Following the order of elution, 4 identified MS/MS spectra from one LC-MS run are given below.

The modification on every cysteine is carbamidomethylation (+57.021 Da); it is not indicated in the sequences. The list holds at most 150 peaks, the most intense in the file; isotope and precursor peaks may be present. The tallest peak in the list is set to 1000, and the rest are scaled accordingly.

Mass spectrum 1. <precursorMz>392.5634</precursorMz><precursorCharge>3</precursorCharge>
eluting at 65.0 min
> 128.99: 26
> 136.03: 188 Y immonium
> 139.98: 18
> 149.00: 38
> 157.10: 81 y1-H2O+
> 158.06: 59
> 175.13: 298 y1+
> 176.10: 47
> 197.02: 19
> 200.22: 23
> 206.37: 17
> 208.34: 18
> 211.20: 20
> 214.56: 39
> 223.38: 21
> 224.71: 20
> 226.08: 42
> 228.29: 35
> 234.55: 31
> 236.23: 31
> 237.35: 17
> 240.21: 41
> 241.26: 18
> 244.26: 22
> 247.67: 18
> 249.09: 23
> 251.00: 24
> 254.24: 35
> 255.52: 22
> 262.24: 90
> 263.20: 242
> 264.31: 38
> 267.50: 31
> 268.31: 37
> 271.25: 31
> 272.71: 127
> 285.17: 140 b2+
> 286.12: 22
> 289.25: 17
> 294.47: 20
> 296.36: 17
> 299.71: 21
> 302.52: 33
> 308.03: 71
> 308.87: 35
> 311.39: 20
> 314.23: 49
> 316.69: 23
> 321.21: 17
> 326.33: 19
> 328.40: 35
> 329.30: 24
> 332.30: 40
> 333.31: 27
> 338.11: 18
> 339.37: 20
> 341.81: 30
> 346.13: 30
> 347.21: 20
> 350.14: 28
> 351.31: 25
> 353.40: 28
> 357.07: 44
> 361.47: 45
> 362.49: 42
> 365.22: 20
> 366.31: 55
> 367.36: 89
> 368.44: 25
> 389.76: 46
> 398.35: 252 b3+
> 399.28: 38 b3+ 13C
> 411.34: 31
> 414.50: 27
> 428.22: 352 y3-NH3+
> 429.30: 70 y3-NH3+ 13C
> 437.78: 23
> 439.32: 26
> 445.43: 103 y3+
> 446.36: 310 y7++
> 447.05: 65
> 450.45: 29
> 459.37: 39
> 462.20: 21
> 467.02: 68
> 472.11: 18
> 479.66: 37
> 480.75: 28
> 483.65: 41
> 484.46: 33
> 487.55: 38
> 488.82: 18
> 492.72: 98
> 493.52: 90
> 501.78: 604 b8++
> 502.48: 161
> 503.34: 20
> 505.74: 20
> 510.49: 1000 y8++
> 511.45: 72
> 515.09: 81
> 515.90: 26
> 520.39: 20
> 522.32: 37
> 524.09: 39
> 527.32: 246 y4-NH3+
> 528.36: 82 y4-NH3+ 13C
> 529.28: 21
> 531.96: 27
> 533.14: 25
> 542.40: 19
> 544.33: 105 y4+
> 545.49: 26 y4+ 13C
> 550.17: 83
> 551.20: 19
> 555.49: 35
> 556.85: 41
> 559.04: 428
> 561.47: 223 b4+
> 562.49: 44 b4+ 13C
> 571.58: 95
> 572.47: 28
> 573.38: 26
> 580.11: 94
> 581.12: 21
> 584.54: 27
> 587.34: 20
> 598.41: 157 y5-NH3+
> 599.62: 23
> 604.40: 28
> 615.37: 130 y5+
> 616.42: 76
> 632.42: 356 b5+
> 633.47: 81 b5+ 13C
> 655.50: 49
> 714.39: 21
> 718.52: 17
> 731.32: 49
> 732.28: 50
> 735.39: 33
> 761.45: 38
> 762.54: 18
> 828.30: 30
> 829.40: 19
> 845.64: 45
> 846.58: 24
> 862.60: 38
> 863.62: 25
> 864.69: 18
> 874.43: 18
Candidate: RQLYAVNRR (near certain, 99%)

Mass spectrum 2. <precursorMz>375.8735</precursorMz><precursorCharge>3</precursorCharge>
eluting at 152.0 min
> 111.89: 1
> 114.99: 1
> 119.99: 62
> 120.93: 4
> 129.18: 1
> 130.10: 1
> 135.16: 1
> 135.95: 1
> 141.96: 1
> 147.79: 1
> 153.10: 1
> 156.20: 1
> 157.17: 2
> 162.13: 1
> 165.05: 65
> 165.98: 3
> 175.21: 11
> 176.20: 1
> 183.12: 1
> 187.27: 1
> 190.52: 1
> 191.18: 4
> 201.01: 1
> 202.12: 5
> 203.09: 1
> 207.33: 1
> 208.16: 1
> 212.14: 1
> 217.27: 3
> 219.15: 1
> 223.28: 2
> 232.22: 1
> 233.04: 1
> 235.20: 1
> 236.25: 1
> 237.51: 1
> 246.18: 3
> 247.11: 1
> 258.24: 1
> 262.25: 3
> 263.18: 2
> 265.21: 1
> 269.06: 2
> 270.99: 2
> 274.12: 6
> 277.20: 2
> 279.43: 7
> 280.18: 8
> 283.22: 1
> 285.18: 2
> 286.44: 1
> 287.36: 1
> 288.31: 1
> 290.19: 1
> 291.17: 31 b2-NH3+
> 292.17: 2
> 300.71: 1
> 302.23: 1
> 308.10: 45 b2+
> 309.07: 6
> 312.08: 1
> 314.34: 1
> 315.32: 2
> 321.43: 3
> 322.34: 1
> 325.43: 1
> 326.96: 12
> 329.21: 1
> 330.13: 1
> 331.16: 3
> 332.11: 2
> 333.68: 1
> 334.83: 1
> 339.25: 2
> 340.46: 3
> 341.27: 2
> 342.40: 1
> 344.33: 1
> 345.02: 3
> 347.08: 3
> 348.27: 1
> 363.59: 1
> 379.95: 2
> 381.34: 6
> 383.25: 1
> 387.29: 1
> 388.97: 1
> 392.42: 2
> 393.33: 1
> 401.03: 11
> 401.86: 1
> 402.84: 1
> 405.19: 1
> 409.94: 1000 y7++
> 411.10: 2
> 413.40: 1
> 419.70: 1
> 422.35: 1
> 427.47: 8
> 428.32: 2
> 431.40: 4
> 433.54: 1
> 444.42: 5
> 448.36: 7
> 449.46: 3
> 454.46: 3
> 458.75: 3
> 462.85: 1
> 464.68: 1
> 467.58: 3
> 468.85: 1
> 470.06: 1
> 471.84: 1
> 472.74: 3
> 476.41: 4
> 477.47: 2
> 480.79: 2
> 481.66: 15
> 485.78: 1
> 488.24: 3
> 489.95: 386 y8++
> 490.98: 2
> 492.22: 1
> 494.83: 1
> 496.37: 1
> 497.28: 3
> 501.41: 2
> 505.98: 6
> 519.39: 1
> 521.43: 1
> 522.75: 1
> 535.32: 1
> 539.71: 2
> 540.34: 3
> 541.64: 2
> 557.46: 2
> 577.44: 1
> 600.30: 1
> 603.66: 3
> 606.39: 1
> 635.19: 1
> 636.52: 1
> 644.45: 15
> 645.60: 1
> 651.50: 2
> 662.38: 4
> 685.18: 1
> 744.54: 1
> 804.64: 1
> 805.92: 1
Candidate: FCGGFLIRR (very likely, 90%)

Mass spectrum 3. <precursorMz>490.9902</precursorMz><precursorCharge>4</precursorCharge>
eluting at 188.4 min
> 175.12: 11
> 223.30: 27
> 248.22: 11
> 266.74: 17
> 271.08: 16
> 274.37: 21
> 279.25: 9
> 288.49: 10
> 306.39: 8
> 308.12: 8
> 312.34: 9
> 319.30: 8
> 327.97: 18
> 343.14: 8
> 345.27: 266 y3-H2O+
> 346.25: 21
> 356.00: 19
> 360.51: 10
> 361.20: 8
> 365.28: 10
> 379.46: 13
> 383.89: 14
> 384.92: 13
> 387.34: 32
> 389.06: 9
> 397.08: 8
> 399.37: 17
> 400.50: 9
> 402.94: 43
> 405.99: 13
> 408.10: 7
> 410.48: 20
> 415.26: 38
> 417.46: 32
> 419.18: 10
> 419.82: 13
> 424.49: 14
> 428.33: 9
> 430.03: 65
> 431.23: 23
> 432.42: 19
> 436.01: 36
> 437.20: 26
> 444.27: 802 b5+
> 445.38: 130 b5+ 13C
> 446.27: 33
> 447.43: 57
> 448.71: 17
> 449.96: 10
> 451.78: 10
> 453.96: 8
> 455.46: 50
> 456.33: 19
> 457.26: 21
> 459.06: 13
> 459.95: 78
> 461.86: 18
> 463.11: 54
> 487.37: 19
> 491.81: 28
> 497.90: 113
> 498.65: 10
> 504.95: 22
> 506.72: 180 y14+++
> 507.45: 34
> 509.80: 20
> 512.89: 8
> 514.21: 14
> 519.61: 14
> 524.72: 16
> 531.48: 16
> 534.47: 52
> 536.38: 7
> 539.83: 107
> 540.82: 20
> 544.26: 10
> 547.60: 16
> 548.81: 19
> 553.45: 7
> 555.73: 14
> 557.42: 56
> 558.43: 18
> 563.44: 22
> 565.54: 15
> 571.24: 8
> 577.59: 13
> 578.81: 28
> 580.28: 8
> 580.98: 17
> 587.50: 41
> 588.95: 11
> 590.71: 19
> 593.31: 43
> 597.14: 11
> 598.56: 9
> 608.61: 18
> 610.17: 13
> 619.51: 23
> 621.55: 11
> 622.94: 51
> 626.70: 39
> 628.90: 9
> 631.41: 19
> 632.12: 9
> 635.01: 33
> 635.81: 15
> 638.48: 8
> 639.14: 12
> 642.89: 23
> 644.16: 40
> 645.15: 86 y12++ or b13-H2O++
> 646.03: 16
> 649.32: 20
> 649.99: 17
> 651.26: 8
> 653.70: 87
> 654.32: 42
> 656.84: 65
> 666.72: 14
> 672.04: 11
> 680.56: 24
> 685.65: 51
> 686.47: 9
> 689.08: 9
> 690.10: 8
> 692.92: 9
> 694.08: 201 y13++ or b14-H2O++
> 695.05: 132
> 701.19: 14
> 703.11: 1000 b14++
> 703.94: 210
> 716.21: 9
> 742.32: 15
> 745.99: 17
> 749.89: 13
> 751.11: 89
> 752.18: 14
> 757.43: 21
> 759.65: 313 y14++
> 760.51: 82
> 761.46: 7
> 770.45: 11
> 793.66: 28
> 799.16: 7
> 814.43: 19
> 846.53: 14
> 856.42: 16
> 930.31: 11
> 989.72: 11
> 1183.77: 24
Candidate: GTPMGMPPPGMRPPPPGMR (very likely, 95%)

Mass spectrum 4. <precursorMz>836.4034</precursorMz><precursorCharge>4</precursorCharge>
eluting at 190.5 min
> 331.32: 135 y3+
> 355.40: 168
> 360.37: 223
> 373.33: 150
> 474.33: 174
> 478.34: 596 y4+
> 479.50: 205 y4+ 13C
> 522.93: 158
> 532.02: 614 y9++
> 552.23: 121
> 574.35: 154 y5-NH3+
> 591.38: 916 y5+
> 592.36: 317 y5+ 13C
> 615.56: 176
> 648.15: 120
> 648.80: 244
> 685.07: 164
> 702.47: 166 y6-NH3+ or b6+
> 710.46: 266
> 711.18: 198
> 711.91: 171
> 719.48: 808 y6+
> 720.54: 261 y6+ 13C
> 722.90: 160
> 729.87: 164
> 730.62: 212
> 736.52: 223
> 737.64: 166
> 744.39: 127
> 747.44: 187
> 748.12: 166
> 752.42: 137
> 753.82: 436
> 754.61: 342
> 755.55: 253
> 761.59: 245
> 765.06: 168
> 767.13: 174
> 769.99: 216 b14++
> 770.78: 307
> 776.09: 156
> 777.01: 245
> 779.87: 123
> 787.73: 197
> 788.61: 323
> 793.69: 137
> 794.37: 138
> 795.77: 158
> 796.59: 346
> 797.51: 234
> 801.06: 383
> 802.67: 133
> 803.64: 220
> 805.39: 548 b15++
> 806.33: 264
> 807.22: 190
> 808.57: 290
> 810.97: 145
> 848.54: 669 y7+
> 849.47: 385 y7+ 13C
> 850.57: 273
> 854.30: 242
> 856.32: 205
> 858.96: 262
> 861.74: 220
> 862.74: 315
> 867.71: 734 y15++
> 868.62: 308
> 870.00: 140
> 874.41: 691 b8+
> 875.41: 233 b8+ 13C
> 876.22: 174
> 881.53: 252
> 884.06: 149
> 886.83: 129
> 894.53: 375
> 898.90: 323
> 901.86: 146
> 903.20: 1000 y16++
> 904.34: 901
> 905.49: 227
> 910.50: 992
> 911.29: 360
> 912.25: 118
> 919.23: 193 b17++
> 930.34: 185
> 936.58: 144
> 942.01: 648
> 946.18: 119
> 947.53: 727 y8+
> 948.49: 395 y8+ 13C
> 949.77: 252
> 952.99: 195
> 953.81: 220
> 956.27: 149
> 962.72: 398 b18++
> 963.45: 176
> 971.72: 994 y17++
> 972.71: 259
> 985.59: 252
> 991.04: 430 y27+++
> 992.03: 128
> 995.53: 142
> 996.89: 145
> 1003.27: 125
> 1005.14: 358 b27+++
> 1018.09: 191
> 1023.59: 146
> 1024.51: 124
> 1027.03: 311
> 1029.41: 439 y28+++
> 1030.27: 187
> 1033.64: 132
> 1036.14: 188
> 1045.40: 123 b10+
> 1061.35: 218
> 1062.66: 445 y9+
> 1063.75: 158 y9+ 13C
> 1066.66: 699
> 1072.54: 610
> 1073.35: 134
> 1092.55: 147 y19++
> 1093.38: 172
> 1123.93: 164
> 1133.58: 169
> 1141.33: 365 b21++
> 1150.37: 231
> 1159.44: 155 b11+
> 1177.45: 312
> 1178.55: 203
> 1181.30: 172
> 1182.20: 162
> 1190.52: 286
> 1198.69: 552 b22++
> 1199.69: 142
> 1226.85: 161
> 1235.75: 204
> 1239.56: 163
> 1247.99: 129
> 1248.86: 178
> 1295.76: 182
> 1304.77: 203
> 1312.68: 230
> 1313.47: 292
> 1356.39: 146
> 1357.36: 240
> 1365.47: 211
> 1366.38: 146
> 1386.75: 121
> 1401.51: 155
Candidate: KEDLESGDGNNNQHANLSNQDDVEKLFGVR (near certain, 99%)

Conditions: Sample from Homo sapiens. The study asks which changes in the testicular extracellular matrix accompany idiopathic germ cell aplasia in infertile men. Decellularized ECM from testis tissue of 10 men with idiopathic non-obstructive azoospermia, split into positive sperm retrieval versus germ cell aplasia, was profiled by label-free proteomics in technical triplicate. Sample details: material: testis decellularized extracellular matrix; clinical group: idiopathic non-obstructive azoospermia; extract: urea/thiourea/CHAPS/Zwittergent solubilized ECM proteins, tryptic FASP digest. Digestion: trypsin. For these measurements the instrument was LTQ Orbitrap. Fragment tolerance: 0.5 m/z.